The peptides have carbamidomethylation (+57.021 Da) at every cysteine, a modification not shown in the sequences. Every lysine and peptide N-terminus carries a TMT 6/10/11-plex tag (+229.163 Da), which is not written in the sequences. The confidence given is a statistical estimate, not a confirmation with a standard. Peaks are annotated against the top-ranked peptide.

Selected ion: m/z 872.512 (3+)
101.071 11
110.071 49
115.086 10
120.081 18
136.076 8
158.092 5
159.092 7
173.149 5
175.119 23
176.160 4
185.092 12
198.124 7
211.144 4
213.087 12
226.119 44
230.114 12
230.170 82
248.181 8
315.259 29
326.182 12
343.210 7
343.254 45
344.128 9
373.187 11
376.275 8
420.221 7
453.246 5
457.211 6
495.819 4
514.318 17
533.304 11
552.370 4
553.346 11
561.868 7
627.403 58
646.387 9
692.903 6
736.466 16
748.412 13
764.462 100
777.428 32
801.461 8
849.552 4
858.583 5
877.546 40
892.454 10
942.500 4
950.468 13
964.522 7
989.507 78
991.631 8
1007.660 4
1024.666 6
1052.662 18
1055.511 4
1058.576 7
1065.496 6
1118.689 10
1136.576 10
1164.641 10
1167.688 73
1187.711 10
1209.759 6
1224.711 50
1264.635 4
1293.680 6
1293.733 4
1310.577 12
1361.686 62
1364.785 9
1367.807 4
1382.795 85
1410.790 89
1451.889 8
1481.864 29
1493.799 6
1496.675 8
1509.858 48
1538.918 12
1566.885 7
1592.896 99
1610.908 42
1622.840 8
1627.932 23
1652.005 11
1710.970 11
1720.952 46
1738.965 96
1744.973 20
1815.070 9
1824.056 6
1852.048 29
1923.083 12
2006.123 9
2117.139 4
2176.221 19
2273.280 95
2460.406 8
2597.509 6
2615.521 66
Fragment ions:
m/z 175.119: y1
m/z 343.210: y3
m/z 553.346: y5
m/z 801.461: y7
m/z 964.522: y8
m/z 1164.641: y10
m/z 1293.680: y11
m/z 1493.799: y13
m/z 1622.840: y14
m/z 2176.221: y17
m/z 343.254: b1
m/z 561.868: b6++
m/z 1209.759: b7
m/z 1451.889: b9
m/z 1538.918: b10
m/z 1652.005: b11
m/z 1815.070: b12
m/z 158.092: y1-NH3
m/z 326.182: y3-NH3
m/z 315.259: a1
m/z 2615.521: p
m/z 120.081: immonium F
m/z 136.076: immonium Y
m/z 230.170: intact tag
Shortlist:
1) LPPKVESLESLYFTPIPAR, 0.99
Formula: C118[13C]8H201N25[15N]2O32
Bond coverage: 13 of 18
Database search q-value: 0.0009
From protein: Nuclear mitotic apparatus protein 1 (NUMA1, Q14980)
Location: 1763-1781
Protein's organism: Homo sapiens
Observed mass: 2614.514 Da

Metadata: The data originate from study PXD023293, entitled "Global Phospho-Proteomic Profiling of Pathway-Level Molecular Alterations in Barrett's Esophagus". The sample was taken from Homo sapiens. Recorded for this sample: material: esophageal biopsy; multiplexed: Barrett's esophagus, paired adjacent normal and non-Barrett's control biopsies. Protease used: trypsin. Run on Q Exactive HF-X. Fragment m/z values are singly charged equivalents where a charge could be assigned, and as recorded otherwise.